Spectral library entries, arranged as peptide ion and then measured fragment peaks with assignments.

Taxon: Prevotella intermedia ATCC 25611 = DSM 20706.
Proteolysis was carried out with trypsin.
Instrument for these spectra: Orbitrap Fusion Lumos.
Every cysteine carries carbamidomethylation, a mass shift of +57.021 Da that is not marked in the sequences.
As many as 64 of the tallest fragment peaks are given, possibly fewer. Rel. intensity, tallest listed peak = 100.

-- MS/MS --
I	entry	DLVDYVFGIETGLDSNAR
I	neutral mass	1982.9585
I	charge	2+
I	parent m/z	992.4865
| m/z | Intensität | Zuordnung |
| :-: | :-: | :-: |
| 109.629 | 15.9 |  |
| 121.463 | 15.3 |  |
| 136.076 | 22.9 | imm Y |
| 159.808 | 17.3 |  |
| 160.130 | 18.7 |  |
| 169.963 | 24.9 |  |
| 172.545 | 24.0 |  |
| 175.118 | 23.1 | y(1) |
| 178.251 | 32.4 |  |
| 181.012 | 17.4 |  |
| 201.124 | 25.8 | a(2) |
| 216.444 | 21.1 |  |
| 229.118 | 59.1 | b(2) |
| 235.614 | 20.5 |  |
| 270.311 | 24.9 |  |
| 394.176 | 25.4 |  |
| 443.215 | 25.4 | b(4) |
| 447.233 | 48.1 | y(4) |
| 833.415 | 34.8 | y(8) |
| 962.450 | 66.5 | y(9) |
| 1132.556 | 61.6 | y(11) |
| 1279.630 | 100.0 | y(12) |
| 1378.694 | 46.0 | y(13) |
| 1379.694 | 52.0 | y(13) M+1 |
| 1775.795 | 30.4 |  |
| 1872.311 | 24.8 |  |
Estimated probability: 99%